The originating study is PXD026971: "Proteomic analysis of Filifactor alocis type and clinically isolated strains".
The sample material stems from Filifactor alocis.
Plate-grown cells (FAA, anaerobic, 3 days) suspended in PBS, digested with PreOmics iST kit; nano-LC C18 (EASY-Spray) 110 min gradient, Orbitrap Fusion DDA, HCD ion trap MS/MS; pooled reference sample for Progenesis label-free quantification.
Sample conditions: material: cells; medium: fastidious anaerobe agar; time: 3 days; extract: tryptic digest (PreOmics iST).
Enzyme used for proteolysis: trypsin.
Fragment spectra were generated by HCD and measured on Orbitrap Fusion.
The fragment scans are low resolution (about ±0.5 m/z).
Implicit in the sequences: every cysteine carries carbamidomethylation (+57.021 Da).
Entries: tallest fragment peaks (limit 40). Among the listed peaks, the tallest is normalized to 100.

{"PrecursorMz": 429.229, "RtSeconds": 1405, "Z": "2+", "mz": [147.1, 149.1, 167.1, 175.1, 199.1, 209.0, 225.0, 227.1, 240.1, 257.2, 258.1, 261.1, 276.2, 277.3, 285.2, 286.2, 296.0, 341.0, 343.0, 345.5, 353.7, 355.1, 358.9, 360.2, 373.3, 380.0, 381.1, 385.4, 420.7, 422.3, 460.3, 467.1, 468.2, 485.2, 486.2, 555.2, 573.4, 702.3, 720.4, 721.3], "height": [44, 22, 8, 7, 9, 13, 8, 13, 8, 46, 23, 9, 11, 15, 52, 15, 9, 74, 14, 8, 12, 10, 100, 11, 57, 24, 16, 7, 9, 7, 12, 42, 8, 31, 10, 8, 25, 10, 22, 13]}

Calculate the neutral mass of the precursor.
Taking the proton mass 1.00728 off the m/z and then multiplying by 2 gives 856.443 Da.

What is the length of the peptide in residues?
7 residues long.

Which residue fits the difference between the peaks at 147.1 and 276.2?
gap=129.1; residue=glutamate (E); residue mass=129.0

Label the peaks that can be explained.
147.1 -> y1+ +K; 276.2 -> y2+ +E; 373.3 -> y3+ +P; 460.3 -> y4+ +S; 573.4 -> y5+ +L; 720.4 -> y6+ +F; 285.2 -> b2+ +HF; 485.2 -> b4+ +LS; 555.2 -> y5-H2O+; 257.2 -> a2+; 486.2 -> b4+ 13C; 721.3 -> y6+ 13C

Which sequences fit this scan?
HFLSPEK
Confidence in the match: very high